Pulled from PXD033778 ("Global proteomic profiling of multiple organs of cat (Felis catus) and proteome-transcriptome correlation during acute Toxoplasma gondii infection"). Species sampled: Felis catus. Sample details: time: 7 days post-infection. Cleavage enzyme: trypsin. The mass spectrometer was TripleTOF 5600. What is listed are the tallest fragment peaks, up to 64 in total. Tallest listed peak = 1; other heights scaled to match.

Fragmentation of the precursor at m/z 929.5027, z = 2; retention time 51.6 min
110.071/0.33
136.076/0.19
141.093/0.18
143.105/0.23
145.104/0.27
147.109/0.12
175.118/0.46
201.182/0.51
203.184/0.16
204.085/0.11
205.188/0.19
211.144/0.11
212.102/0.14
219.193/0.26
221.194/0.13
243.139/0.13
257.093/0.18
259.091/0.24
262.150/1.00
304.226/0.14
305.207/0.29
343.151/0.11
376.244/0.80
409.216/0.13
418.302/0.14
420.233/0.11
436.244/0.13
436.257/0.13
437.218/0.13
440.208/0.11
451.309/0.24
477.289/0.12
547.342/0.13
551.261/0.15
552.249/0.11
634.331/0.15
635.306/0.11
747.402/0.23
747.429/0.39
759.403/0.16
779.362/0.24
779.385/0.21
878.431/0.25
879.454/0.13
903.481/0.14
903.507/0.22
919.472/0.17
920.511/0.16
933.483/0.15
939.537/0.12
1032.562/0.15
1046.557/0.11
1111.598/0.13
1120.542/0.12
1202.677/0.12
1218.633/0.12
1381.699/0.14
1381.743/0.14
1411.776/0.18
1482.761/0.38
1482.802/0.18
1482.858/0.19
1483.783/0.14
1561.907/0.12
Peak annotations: {"y1 +R": 175.118, "y6": 634.331, "y7 +I": 747.429, "y9 +GD": 919.472, "y10 +L": 1032.562, "y12 +SV": 1218.633, "y13 +Y": 1381.699, "y14 +T": 1482.761, "b1 +[iTRAQ8plex]-A": 376.244, "b2 +T": 477.289, "b6": 939.537, "b8 +GD": 1111.598, "parent-H2O²⁺": 920.511, "Imm-Y": 136.076}
Putative IDs: {"[iTRAQ8plex]-ATYSVLGDILGSAMR": "confident"}
Modified residues: an iTRAQ 8-plex tag on the N-terminus
Calculated monoisotopic mass: 1856.9973 Da
Precursor error: -3.5 ppm
Share of listed intensity explained: 27%
From protein: Pregnancy zone protein-like (PZP, A0ABI7YCX2)
Precursor neutral mass: 1856.991 Da